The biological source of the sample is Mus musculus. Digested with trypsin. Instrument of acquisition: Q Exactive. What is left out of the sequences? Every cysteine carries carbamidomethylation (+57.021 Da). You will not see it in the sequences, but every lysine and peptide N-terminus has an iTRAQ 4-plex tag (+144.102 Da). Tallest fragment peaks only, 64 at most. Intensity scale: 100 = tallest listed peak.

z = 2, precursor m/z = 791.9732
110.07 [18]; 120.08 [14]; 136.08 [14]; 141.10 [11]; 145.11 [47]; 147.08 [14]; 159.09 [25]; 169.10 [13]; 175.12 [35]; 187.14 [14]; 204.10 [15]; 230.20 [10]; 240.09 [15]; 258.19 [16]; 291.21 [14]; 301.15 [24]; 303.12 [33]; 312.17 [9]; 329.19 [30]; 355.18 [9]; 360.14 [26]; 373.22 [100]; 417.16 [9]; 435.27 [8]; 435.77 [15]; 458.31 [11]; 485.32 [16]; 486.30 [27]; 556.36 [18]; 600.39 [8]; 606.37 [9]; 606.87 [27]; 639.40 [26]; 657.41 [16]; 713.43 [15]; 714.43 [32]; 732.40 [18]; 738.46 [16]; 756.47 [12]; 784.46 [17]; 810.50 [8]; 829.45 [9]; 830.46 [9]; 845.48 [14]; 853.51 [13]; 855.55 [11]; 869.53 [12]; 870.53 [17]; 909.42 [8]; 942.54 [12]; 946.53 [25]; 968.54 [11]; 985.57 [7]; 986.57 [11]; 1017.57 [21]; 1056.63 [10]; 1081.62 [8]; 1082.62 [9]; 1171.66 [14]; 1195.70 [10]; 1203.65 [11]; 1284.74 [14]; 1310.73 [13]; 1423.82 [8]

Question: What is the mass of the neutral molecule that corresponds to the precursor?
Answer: 1581.932 Da = 2 × (m/z − 1.00728).

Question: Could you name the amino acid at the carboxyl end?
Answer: R, arginine.

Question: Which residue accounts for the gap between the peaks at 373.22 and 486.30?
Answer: gap=113.08; residue=leucine or isoleucine (L/I); residue mass=113.08

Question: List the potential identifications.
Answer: IDILDSALLRPGR [secure]

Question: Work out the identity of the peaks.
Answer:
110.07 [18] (n/a); 120.08 [14] (n/a); 136.08 [14] (n/a); 141.10 [11] (n/a); 145.11 [47] (tag ion); 147.08 [14] (n/a); 159.09 [25] (n/a); 169.10 [13] (n/a); 175.12 [35] (y_1); 187.14 [14] (n/a); 204.10 [15] (n/a); 230.20 [10] (a_1); 240.09 [15] (n/a); 258.19 [16] (b_1); 291.21 [14] (n/a); 301.15 [24] (n/a); 303.12 [33] (n/a); 312.17 [9] (y_3-NH3); 329.19 [30] (y_3); 355.18 [9] (n/a); 360.14 [26] (n/a); 373.22 [100] (b_2); 417.16 [9] (n/a); 435.27 [8] (y_8++); 435.77 [15] (n/a); 458.31 [11] (a_3); 485.32 [16] (n/a); 486.30 [27] (b_3); 556.36 [18] (n/a); 600.39 [8] (n/a); 606.37 [9] (n/a); 606.87 [27] (n/a); 639.40 [26] (n/a); 657.41 [16] (n/a); 713.43 [15] (n/a); 714.43 [32] (n/a); 732.40 [18] (n/a); 738.46 [16] (n/a); 756.47 [12] (n/a); 784.46 [17] (n/a); 810.50 [8] (n/a); 829.45 [9] (n/a); 830.46 [9] (n/a); 845.48 [14] (n/a); 853.51 [13] (n/a); 855.55 [11] (n/a); 869.53 [12] (y_8); 870.53 [17] (n/a); 909.42 [8] (n/a); 942.54 [12] (n/a); 946.53 [25] (n/a); 968.54 [11] (n/a); 985.57 [7] (b_8); 986.57 [11] (n/a); 1017.57 [21] (n/a); 1056.63 [10] (n/a); 1081.62 [8] (n/a); 1082.62 [9] (n/a); 1171.66 [14] (n/a); 1195.70 [10] (n/a); 1203.65 [11] (n/a); 1284.74 [14] (n/a); 1310.73 [13] (n/a); 1423.82 [8] (n/a)

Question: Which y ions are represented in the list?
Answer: y1, y3 and y8.

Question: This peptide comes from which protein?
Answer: 26S proteasome regulatory subunit 8 (Psmc5, P62196), residues 298 to 310.

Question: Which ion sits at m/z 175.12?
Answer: Ion y_1 is the peak at m/z 175.12: the last residue (R), charge 1+.